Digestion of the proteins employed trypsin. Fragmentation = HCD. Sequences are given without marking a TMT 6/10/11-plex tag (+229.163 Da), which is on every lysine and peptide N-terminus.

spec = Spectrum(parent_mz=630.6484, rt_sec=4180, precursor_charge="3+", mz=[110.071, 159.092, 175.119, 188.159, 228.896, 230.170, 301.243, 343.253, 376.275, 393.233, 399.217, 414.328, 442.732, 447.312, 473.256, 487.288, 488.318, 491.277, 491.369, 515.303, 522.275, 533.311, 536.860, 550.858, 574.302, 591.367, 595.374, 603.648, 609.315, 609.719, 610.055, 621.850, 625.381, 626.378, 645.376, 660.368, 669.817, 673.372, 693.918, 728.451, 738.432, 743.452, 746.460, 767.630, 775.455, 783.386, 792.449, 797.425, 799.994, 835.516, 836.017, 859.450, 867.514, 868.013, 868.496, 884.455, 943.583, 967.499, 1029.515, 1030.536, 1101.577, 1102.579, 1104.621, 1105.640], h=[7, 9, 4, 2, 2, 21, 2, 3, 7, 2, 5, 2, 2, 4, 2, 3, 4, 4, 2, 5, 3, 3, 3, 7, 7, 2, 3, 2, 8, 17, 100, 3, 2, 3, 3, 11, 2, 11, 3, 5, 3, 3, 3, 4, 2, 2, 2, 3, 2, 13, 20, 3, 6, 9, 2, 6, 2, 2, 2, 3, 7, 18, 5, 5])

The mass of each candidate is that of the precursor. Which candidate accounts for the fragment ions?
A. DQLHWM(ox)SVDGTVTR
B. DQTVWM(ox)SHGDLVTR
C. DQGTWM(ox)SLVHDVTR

Pick B, DQTVWM(ox)SHGDLVTR.

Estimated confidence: 0.99
Fragment annotation: 230.170: intact tag, 660.368: y6, 673.372: b4, 159.092: Imm-W, 609.315: parent-CH4SO 3+, 110.071: Imm-H, 574.302: b3, 884.455: y8, 399.217: y7 2+, 488.318: y4, 175.119: y1, 859.450: b5, 797.425: y7, 645.376: a4, 967.499: y9-CH4SO, 473.256: b2, 1029.515: b7-CH4SO, 442.732: y8 2+